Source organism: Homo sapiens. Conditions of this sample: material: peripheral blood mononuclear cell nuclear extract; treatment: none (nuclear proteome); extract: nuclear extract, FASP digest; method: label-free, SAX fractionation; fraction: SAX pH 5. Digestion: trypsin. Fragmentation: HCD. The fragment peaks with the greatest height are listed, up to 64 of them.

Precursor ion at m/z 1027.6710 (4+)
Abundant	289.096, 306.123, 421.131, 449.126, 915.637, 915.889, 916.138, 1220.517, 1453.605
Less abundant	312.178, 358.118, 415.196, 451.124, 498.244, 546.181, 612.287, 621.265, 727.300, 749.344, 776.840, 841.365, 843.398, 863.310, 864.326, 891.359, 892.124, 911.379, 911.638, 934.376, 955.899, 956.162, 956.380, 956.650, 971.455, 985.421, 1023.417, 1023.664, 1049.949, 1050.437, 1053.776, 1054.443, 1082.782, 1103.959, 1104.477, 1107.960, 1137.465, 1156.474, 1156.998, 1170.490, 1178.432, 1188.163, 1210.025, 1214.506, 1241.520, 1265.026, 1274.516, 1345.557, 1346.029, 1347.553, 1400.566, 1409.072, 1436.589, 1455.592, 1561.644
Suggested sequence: C[Carbamidomethyl]GAC[Carbamidomethyl]PPGYSGNGIQC[Carbamidomethyl]TDVDEC[Carbamidomethyl]KEVPDAC[Carbamidomethyl]FNHNGEHR
Est. probability: 99%
Also possible: -
Modifications: carbamidomethylation on C1, carbamidomethylation on C4, carbamidomethylation on C15, carbamidomethylation on C21 and carbamidomethylation on C28
Chemical formula: C165H247N53O61S5
Share of listed intensity explained: 54%
Cleavages seen: 20 of 35
Species: Homo sapiens
Neutral mass: 4106.655 Da
Order taken from the database: C1-A3, P6-Y8, S9-G12, Q14-C15, V18-D19, C21-K22, P25-D26, C28-N30, G33-E34, H35-R36
Matched peaks:
- 312.178: y2 +HR
- 498.244: y4 +GE
- 612.287: y5 +N
- 749.344: y6 +H
- 1170.490: y9 +C[Carbamidomethyl]FN
- 1241.520: y10 +A
- 621.265: y10++
- 1453.605: y12 +PD
- 727.300: y12++
- 776.840: y13++ +V
- 841.365: y14++ +E
- 985.421: y16++ +C[Carbamidomethyl]K
- 1049.949: y17++ +E
- 1156.998: y19++ +VD
- 1214.506: y20++ +D
- 1265.026: y21++ +T
- 1409.072: y23++ +QC[Carbamidomethyl]
- 1188.163: y31+++
- 1220.517: y32+++ +P
- 289.096: b3 +C[Carbamidomethyl]GA
- 449.126: b4 +C[Carbamidomethyl]
- 546.181: b5 +P
- 863.310: b8 +PGY
- 1178.432: b12
- 1436.589: y12-NH3
- 1400.566: y23-NH3++
- 421.131: a4
- 1023.417: parent-NH3++++
- 415.196: int(PPGY)
- 1023.664: parent-NH3++++ isotope